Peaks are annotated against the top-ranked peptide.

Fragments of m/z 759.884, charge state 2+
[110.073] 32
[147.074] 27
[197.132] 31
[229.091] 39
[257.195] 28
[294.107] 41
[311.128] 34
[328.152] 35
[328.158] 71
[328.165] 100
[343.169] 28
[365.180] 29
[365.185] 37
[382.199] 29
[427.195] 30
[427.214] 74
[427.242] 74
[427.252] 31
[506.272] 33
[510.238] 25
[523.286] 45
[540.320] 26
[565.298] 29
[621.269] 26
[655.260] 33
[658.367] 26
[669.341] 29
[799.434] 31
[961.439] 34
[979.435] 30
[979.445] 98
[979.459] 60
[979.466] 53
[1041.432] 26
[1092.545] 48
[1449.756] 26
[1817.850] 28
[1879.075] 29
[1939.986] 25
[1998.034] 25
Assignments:
147.074 y1
294.107 y2
328.165 b3
523.286 b5-NH3
540.320 b5
961.439 y8-H2O
979.459 y8
1092.545 y9
Assignment: VNNVLPVFDNLM[+15.9949]Q (prob. 0.90)
PTMs: oxidation on M12 | Formula: C67H107N17O21S | Calculated mass: 1517.7548 Da | Intensity explained: 24% | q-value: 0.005 | From protein: Cathepsin D (CTSD, P07339) | Residues: 208-220 | Organism: Homo sapiens | Neutral mass: 1517.753 Da

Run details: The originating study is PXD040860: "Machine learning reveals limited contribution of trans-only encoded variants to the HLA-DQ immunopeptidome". The sample was prepared from Homo sapiens. Sample conditions: run type: fraction series; strain: IHW09063; material: HLA-homozygous B lymphoblastoid cells; medium: RPMI with 15% fetal bovine serum and sodium pyruvate; extract: HLA-DQ-bound peptides (SPVL3 antibody affinity eluate); fraction: RP-HPLC fraction 26. No protease digestion was performed before the peptides were measured. Instrument for these spectra: TripleTOF 5600.